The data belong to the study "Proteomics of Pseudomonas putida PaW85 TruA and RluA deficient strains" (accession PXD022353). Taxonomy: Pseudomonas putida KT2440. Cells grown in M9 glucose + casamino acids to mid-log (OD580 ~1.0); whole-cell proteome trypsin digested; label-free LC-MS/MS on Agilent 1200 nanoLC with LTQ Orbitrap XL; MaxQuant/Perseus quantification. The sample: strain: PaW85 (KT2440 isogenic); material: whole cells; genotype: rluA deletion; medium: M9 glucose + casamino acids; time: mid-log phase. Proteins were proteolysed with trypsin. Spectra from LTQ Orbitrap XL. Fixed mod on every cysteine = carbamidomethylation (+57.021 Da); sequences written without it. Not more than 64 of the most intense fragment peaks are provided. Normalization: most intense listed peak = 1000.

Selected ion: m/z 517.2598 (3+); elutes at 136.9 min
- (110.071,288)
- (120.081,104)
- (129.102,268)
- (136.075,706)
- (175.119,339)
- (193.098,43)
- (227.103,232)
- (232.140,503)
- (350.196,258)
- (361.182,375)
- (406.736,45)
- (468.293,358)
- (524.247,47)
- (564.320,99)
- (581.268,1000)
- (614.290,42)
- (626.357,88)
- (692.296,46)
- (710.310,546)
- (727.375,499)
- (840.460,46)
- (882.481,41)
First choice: LALHEYLEGYEGR 0.99
Molecular formula: C70H104N18O22 | Explained intensity: 75% | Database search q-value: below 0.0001 | Measured neutral mass: 1548.758 Da | Order not fixed by the main ion series: L1-E5
Fragment annotation:
110.071  Imm-H
136.075  Imm-Y
175.119  y1
232.140  y2
361.182  y3
524.247  y4
564.320  b5
581.268  y5
692.296  y6-18
710.310  y6
727.375  b6
840.460  b7